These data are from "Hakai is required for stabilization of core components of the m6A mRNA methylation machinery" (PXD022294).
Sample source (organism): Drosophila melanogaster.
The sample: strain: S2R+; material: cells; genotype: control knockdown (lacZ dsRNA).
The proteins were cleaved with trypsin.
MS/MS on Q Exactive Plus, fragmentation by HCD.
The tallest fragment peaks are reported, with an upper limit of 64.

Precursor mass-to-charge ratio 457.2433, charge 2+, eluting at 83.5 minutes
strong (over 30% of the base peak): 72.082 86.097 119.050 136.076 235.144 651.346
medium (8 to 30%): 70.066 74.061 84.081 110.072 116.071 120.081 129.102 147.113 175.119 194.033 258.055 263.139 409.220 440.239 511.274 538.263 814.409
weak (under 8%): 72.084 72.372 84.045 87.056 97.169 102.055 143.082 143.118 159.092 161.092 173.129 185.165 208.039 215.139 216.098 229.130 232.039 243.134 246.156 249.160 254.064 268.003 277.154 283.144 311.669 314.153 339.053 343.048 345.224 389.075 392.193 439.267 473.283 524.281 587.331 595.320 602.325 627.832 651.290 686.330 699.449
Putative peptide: VYLEYAR
Confidence in the match: confident
Alternative assignments: n/a
Elemental formula: C43H64N10O12
Calculated mass: 912.4705 Da
Mass error: +1.7 ppm
Cleavages seen: 6 of 6
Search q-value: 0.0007
Interpreted peaks:
| m/z | ion |
|---|---|
| 72.082 | immonium V |
| 84.045 | immonium E-H2O |
| 86.097 | immonium L/I |
| 102.055 | immonium E |
| 136.076 | immonium Y |
| 175.119 | y1 |
| 215.139 | int LE-CO |
| 229.130 | y2-NH3 |
| 235.144 | a2 |
| 243.134 | int LE |
| 246.156 | y2 |
| 249.160 | int YL-CO |
| 263.139 | b2 |
| 277.154 | int YL |
| 392.193 | y3-NH3 |
| 409.220 | y3 |
| 538.263 | y4 |
| 651.346 | y5 |
| 814.409 | y6 |